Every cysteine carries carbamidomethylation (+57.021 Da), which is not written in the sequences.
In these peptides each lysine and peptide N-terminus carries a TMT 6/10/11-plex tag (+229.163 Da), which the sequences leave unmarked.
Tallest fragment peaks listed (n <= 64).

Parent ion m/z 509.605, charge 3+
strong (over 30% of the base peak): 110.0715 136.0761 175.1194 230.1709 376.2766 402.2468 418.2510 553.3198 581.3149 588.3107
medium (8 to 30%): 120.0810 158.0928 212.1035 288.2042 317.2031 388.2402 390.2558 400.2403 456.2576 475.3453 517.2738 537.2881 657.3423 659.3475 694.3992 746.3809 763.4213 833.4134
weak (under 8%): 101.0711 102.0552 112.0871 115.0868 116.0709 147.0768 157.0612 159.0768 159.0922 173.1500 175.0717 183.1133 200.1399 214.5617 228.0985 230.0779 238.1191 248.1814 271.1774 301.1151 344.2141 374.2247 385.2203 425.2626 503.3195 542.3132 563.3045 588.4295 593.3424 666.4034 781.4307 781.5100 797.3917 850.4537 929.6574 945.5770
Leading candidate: STYISSAADNIR (firm)
PTMs: only the fixed ones; Matched intensity: 70%; Bond coverage: 11 of 11; Protein: Golgin subfamily A member 5 (GOLGA5, Q8TBA6); Location: 60-71; Order taken from the database: none
Matched peaks: 175.12 is y1 | 288.20 is y2 | 402.25 is y3 | 517.27 is y4 | 588.31 is y5 | 659.35 is y6 | 746.38 is y7 | 833.41 is y8 | 317.20 is b1 | 418.25 is b2 | 581.31 is b3 | 694.40 is b4 | 781.43 is b5 | 158.09 is y1-NH3 | 271.18 is y2-NH3 | 385.22 is y3-NH3 | 400.24 is b2-H2O | 563.30 is b3-H2O | 763.42 is b5-H2O | 850.45 is b6-H2O | 390.26 is a2 | 553.32 is a3 | 666.40 is a4 | 147.08 is int. SS-CO | 157.06 is int. SS-H2O | 159.08 is int. SA | 175.07 is int. SS | 230.08 is int. DN | 301.12 is int. ADN | 112.09 is imm(R-NH3) | 136.08 is imm(Y) | 230.17 is intact tag

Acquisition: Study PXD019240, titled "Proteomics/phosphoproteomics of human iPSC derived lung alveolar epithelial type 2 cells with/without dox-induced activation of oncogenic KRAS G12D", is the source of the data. The sample analysed here came from Homo sapiens. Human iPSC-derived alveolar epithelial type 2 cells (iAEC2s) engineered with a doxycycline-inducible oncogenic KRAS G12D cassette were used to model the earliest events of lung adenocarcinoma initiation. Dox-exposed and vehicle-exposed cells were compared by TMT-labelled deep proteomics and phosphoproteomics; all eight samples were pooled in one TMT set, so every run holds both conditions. Sample conditions: strain: iPSC line with NKX2-1 GFP and SFTPC tdTomato reporters; material: iPSC-derived alveolar epithelial type 2 cells; genotype: doxycycline-inducible KRAS G12D in AAVS1; extract: whole proteome; tmt mix: doxycycline vs vehicle. Enzyme: trypsin. Acquisition instrument: Q Exactive HF-X. Fragment peaks have been charge-reduced to 1+ wherever their charge could be determined.